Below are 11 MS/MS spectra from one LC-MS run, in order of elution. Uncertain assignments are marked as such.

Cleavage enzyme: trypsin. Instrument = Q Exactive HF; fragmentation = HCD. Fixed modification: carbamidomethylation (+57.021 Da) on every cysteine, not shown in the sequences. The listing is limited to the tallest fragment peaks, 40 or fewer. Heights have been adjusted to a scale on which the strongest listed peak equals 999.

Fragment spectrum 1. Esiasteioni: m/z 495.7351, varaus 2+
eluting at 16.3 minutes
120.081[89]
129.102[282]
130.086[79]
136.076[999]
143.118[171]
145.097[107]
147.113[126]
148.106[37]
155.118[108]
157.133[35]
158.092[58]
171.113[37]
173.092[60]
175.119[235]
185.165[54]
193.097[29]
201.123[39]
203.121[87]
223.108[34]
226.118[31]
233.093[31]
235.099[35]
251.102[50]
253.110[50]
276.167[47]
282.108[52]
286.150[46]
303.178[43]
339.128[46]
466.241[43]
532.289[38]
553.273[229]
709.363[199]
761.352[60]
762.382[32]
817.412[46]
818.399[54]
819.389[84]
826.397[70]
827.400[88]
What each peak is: 175.119 y1, 303.178 y3, 466.241 y4, 553.273 y5, 709.363 y7, 158.092 y1-NH3, 286.150 y3-NH3, 251.102 a2, 136.076 imm(Y)
Best candidate: YDGVSYGAR with an M+3 precursor
Confidence in the match: very high

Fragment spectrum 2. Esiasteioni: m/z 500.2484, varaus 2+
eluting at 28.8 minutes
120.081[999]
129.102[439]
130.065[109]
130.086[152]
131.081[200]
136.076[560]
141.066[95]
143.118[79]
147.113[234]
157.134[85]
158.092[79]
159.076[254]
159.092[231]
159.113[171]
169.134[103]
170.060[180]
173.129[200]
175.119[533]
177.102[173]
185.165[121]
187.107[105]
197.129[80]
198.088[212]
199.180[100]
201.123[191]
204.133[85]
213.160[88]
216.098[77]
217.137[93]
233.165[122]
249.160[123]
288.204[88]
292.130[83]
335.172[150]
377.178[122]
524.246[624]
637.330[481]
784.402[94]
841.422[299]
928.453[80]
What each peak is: 175.119 y1, 377.178 y3, 524.246 y4, 637.330 y5, 784.402 y6, 841.422 y7, 928.453 y8, 159.076 b2, 216.098 b3, 158.092 y1-NH3, 141.066 b2-H2O, 198.088 b3-H2O, 131.081 a2, 292.130 SGF internal, 120.081 imm(F)
Best candidate: ASGFLFSDR
Confidence in the match: moderate

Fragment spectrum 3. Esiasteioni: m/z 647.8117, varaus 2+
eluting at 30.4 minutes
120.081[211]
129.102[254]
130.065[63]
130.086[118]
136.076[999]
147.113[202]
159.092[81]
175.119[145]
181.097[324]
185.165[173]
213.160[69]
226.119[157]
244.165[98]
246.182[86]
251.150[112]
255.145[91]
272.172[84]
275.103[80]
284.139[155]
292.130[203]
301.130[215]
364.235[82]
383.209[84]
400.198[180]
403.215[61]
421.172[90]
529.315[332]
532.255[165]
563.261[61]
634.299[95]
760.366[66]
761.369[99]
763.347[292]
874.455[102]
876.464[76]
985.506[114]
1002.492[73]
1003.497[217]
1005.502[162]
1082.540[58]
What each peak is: 175.119 y1, 272.172 y2, 403.215 y3, 532.255 y4, 760.366 y6, 1002.492 y8, 292.130 b2, 421.172 b3, 255.145 y2-NH3, 275.103 b2-NH3, 136.076 imm(Y), 761.369 y6 isotope, 1003.497 y8 isotope
Best candidate: YQELLDEMPR with an M+1 precursor
Confidence in the match: very high

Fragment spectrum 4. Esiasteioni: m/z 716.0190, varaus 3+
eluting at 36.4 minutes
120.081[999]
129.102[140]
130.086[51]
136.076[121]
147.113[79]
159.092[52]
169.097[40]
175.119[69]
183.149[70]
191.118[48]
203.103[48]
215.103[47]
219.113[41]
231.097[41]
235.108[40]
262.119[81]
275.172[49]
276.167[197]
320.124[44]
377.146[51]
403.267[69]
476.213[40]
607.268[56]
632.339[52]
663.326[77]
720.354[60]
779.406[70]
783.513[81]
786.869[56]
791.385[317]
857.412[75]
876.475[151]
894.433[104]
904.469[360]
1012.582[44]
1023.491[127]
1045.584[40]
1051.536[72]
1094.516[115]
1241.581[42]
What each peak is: 147.113 y1, 275.172 y3, 403.267 y4, 632.339 y6, 779.406 y7, 894.433 y8, 1094.516 y10, 1241.581 y11, 663.326 b5, 791.385 b7, 904.469 b8, 1051.536 b9, 129.102 y1-H2O, 130.086 y1-NH3, 876.475 a8, 191.118 FA-CO internal, 219.113 FA internal, 262.119 FN internal, 377.146 DFN internal, 120.081 imm(F)
Best candidate: RPFFDAGLFAEDFNDKGAK with an M+1 precursor
Confidence in the match: very high

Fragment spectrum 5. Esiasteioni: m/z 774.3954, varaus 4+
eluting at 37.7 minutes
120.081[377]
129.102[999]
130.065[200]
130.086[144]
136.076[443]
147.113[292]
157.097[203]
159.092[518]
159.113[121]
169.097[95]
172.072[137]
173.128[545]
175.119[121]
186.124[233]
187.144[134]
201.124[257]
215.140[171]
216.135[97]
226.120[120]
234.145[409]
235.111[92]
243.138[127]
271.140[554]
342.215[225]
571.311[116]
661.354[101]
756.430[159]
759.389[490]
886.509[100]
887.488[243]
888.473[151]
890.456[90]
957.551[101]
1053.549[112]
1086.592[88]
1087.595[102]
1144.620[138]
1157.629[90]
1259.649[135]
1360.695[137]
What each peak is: 147.113 y1, 234.145 y2, 759.389 y7, 887.488 y8, 1087.595 y10, 1144.620 y11, 1259.649 y12, 1360.695 y13, 157.097 b2, 271.140 b3, 130.086 y1-NH3, 216.135 y2-H2O, 129.102 a2, 172.072 GN internal, 173.128 VT-CO internal, 187.144 LT-CO internal, 201.124 VT internal, 215.140 LT internal, 136.076 imm(Y), 159.092 imm(W)
Best candidate: VGNVTDYDKLTLEVWTDGSIKPEEAVSK with an M+1 precursor
Confidence in the match: high

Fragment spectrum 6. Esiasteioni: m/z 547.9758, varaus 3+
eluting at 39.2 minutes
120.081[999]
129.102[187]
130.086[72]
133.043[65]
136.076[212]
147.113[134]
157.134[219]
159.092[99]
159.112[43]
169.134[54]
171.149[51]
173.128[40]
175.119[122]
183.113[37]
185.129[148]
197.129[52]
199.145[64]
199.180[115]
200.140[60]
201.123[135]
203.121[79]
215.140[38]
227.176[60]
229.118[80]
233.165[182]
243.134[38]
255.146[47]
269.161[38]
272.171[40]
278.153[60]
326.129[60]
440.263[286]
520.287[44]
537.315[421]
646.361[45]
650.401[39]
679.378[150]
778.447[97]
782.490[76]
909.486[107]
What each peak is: 175.119 y1, 272.171 y2, 440.263 y4, 537.315 y5, 269.161 y5 2+, 650.401 y6, 227.176 b2, 255.146 y2-NH3, 520.287 y5-NH3, 199.180 a2, 197.129 LT-H2O internal, 201.123 DI-CO internal, 215.140 LT internal, 229.118 DI internal, 243.134 EL internal, 120.081 imm(F)
Best candidate: LLGTFELTDIPPAPR with an M+2 precursor
Confidence in the match: high

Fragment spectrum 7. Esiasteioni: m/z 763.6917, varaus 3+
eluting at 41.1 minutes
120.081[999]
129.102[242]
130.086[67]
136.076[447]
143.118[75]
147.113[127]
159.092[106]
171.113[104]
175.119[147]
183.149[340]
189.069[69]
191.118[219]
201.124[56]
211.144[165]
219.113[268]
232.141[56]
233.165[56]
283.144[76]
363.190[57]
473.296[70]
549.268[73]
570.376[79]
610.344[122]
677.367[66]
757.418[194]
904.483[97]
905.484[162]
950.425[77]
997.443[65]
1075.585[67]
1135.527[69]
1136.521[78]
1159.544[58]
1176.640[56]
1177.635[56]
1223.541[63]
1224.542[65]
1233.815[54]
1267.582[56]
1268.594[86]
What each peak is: 147.113 y1, 363.190 y3, 549.268 y4, 1135.527 y9, 219.113 b2, 677.367 b6, 129.102 y1-H2O, 130.086 y1-NH3, 191.118 a2, 183.149 PI-CO internal, 211.144 PI internal, 120.081 imm(F), 159.092 imm(W), 1136.521 y9 isotope
Best candidate: FATPIFDGATMDDLDKWTDK with an M+2 precursor
Confidence in the match: high

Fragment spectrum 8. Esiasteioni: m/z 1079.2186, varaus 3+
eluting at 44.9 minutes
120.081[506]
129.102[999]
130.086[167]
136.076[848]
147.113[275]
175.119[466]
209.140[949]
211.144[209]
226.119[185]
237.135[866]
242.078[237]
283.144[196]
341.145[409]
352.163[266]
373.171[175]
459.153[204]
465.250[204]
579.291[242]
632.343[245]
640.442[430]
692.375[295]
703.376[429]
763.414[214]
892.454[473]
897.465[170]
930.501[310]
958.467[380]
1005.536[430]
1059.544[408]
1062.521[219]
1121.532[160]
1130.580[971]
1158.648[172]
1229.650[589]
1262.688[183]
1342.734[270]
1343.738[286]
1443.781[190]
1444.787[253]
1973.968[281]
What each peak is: 175.119 y1, 632.343 y5, 703.376 y6, 930.501 y8, 1059.544 y9, 1130.580 y10, 1229.650 y11, 1342.734 y12, 1443.781 y13, 237.135 b2, 352.163 b3, 465.250 b4, 579.291 b5, 692.375 b6, 763.414 b7, 892.454 b8, 1005.536 b9, 209.140 a2, 459.153 PDMD internal, 1343.738 y12 isotope, 1444.787 y13 isotope
Best candidate: HVDINIAEIKQ(deam)PDMDATLVAENIASQLER with an M+1 precursor
Confidence in the match: low
Could also be: HVDINIAEIKQPDMDATLVAENIASQLER with an M+2 precursor, very low

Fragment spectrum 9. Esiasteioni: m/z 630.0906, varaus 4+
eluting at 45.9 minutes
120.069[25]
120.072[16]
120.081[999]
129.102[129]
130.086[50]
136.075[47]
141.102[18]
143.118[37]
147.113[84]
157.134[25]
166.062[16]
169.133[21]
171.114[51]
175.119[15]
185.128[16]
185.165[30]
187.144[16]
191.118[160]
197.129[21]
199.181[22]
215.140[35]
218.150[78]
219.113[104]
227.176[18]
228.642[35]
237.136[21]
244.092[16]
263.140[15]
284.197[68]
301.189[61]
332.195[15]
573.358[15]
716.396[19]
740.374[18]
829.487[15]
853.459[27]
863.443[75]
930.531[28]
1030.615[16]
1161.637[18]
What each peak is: 147.113 y1, 218.150 y2, 573.358 y5, 1030.615 y9, 219.113 b2, 332.195 b3, 740.374 b7, 853.459 b8, 129.102 y1-H2O, 130.086 y1-NH3, 191.118 a2, 143.118 GI-CO internal, 157.134 AI-CO internal, 171.114 GI internal, 185.128 AI internal, 199.181 II-CO internal, 227.176 II internal, 237.136 VH internal, 244.092 EN internal, 284.197 AIV internal, 120.081 imm(F)
Best candidate: FAIVHN(deam)GIIENFMSLKEELIAK
Confidence in the match: high

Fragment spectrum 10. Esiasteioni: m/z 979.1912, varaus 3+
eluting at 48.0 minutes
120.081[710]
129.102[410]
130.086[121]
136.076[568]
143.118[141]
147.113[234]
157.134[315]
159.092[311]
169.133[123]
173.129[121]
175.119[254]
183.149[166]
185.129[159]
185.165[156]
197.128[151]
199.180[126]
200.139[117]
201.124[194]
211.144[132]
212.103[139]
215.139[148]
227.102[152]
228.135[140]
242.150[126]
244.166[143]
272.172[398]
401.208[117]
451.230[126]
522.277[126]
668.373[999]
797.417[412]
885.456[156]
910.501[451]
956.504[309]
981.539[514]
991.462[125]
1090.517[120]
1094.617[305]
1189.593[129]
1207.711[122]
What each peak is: 175.119 y1, 272.172 y2, 668.373 y6, 797.417 y7, 910.501 y8, 981.539 y9, 1094.617 y10, 1207.711 y11, 956.504 b10, 157.134 LA-CO internal, 173.129 LS-CO internal, 185.129 LA internal, 201.124 LS internal, 212.103 PGG internal, 227.102 EP internal, 451.230 PGGPAA internal, 120.081 imm(F)
Best candidate: VSAELSLANAPGGPAASSFLLALEPGLEPR with an M+1 precursor
Confidence in the match: high

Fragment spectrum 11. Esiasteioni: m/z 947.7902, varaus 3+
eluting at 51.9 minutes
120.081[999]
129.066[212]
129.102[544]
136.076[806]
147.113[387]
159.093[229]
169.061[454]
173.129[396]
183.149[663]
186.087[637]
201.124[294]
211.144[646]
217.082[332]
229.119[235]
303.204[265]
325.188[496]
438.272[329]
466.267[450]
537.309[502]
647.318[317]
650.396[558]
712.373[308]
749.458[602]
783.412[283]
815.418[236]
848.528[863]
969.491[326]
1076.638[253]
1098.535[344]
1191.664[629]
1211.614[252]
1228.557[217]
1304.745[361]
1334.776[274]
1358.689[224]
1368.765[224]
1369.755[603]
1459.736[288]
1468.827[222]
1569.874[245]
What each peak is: 147.113 y1, 712.373 y6, 783.412 y7, 969.491 y8, 1098.535 y9, 1211.614 y10, 1358.689 y11, 1459.736 y12, 217.082 b2, 129.102 y1-H2O, 120.081 imm(F), 159.093 imm(W)
Best candidate: SEGSFGVGDFGDLLTFIEWAAQTHQK with an M+1 precursor
Confidence in the match: high